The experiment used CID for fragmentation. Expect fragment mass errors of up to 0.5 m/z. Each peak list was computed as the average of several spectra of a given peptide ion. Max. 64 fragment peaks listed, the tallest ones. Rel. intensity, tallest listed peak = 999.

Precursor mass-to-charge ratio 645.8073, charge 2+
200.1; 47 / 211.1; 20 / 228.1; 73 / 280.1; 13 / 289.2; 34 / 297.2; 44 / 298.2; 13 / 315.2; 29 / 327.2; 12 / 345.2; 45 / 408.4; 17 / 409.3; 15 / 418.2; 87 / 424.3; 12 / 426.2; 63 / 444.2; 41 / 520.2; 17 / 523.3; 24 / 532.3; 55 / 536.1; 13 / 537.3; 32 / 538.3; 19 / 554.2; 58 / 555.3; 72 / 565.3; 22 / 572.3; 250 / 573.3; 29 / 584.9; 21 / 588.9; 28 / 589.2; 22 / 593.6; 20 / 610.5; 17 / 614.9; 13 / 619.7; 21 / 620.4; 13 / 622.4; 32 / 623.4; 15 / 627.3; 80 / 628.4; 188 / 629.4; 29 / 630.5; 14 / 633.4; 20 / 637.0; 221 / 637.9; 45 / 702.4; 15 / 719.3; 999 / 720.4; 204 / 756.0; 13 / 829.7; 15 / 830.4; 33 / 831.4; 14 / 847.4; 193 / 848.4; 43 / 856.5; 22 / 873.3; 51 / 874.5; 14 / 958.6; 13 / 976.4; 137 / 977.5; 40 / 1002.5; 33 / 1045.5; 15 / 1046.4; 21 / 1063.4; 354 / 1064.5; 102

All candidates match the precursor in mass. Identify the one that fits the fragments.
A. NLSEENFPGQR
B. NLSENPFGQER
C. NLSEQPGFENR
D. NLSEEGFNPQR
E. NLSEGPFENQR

Answer: C, NLSEQPGFENR.

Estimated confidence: 99%
Matched peaks: 200.1 is a2, 228.1 is b2, 289.2 is y2, 297.2 is b3-18, 315.2 is b3, 418.2 is y3, 426.2 is b4-18, 444.2 is b4, 532.3 is y9(2+), 554.2 is b5-18, 555.3 is b5-17, 565.3 is y4, 572.3 is b5, 573.3 is b5 isotope, 588.9 is y10(2+), 622.4 is y5, 623.4 is y5 isotope, 637.0 is precursor-18(2+), 719.3 is y6, 720.4 is y6 isotope, 830.4 is y7-17, 831.4 is y7-17 isotope, 847.4 is y7, 848.4 is y7 isotope, 856.5 is b8-17, 873.3 is b8, 976.4 is y8, 977.5 is y8 isotope, 1002.5 is b9, 1046.4 is y9-17, 1063.4 is y9, 1064.5 is y9 isotope